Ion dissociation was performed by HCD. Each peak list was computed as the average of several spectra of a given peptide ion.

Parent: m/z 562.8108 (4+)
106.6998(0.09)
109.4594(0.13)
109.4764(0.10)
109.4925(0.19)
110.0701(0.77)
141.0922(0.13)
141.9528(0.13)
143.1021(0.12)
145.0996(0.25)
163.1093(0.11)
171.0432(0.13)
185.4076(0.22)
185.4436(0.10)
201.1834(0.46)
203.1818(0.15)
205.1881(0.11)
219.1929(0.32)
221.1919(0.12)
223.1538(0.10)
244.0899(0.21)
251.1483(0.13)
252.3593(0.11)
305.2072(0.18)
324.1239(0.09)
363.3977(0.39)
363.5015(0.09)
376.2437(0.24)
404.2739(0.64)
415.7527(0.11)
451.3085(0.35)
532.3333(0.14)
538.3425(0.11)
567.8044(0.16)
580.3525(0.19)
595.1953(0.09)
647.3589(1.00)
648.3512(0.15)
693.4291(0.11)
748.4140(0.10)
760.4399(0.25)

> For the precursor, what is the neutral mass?
2247.214 Da, i.e. (m/z − 1.00728) × 4.

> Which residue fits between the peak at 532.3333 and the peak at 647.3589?
For a gap of 115.0256, the match is aspartate (D), with residue mass 115.0269.

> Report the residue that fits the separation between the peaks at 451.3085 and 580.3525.
A gap of 129.0440 fits glutamate (E), residue mass 129.0426.

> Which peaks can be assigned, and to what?
m/z 451.31: y1+ +K[iTRAQ8plex]
m/z 580.35: y2+ +E
m/z 693.43: y3+ +L
m/z 415.75: y4++ +H
m/z 404.27: b1+ +[iTRAQ8plex]-V
m/z 532.33: b2+ +Q
m/z 647.36: b3+ +D
m/z 760.44: b4+ +L
m/z 223.15: int HL-CO
m/z 244.09: int QD
m/z 251.15: int HL
m/z 324.12: int GEH
m/z 110.07: Imm-H
m/z 305.21: cleaved tag
m/z 648.35: b3+ M+1

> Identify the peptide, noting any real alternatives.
{"[iTRAQ8plex]-VQDLLAQC[Carbamidomethyl]GEHLEK[iTRAQ8plex]": "99%"}

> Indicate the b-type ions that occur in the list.
b1, b2, b3 and b4.

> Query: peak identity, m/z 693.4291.
The ion y3+ gives the peak at m/z 693.4291; it corresponds to the last 3 residues (LEK), charge 1+.